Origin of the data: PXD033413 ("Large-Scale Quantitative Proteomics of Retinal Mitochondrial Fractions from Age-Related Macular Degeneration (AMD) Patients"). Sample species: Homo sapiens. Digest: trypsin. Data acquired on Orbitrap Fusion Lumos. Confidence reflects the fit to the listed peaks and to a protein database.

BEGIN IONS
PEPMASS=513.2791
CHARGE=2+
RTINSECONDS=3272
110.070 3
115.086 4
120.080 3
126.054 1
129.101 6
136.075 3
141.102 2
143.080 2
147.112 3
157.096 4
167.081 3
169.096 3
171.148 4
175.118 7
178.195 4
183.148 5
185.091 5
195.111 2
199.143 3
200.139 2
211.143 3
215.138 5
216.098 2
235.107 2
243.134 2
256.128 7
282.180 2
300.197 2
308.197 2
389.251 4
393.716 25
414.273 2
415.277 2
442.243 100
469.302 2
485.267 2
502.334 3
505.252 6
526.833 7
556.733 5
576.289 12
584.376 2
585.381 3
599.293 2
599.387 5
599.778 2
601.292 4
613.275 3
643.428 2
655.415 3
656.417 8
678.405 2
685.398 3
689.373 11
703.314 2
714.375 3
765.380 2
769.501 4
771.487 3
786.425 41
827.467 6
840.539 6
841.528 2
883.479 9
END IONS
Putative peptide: AAPPLAGWSR
Probability correct: 0.99
Chemical formula: C47H72N14O12 | Precursor mass error: -1.7 ppm | Explained intensity: 60% | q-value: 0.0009 | Source protein: Rhodopsin (RHO, P08100) | Protein's organism: Homo sapiens | Measured neutral mass: 1024.544 Da | Cleavage: one end was not made by the enzyme | Stretches of unproven order: G7-S9
Marked peaks:
y8²⁺ 442.243
y7 786.425
y7²⁺ 393.716
y5 576.289
y6 689.373
y8 883.479
y1 175.118
y4 505.252
int. PL-CO 183.148
a2 115.086
int. AP 169.096
int. PL 211.143
b2 143.080
int. PPL 308.197
int. AP-CO 141.102
int. PLA 282.180
int. PP 195.111